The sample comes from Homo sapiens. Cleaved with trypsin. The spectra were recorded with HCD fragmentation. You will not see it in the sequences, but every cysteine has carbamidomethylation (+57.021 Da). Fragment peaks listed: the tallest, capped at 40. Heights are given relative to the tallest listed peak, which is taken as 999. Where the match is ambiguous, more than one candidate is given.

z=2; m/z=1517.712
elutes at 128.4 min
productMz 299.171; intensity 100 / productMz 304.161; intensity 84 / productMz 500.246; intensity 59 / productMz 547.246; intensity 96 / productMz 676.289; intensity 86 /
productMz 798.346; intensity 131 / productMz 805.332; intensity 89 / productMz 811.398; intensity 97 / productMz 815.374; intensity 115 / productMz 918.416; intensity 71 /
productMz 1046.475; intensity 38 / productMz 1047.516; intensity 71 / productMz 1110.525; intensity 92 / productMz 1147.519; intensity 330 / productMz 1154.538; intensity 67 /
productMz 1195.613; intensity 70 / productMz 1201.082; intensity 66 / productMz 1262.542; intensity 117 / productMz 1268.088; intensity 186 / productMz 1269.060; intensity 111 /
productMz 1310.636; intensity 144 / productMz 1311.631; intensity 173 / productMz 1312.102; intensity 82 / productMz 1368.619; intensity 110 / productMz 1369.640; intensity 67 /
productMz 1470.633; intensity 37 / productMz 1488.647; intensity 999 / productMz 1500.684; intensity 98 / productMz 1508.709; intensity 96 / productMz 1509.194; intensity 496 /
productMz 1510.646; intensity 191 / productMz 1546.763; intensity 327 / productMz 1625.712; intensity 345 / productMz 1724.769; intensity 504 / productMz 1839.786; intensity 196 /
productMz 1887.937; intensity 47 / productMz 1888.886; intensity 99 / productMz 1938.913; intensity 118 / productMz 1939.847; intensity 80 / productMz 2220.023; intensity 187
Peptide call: NAINSPMSPALVDVHPEDTQLEENEER
Confidence: very high
Other contenders: none found
Modifications: none | Theoretical neutral mass: 3033.3986 Da | Share of listed intensity explained: 82% | Protein: Beta-parvin (PARVB, Q9HBI1) | Residues: 47-73 | Residues the ladder does not order: N1-I3, N4-S5, P6-S8, P9-V12, P16-E17, N24-E25, E26-R27
Fragment matches: 299.171 b_3; 304.161 y_2; 500.246 b_5; 547.246 y_4; 676.289 y_5; 798.346 b_8-NH3; 805.332 y_6; 815.374 b_8; 918.416 y_7; 1046.475 y_8; 1110.525 y_19++; 1147.519 y_9; 1195.613 b_12; 1262.542 y_10; 1268.088 y_22++; 1310.636 b_13; 1311.631 b_13 13C; 1368.619 y_24++; 1470.633 y_12-H2O; 1488.647 y_12; 1508.709 p-H2O++; 1509.194 p-NH3++; 1546.763 b_15; 1625.712 y_13; 1724.769 y_14; 1839.786 y_15; 2220.023 y_19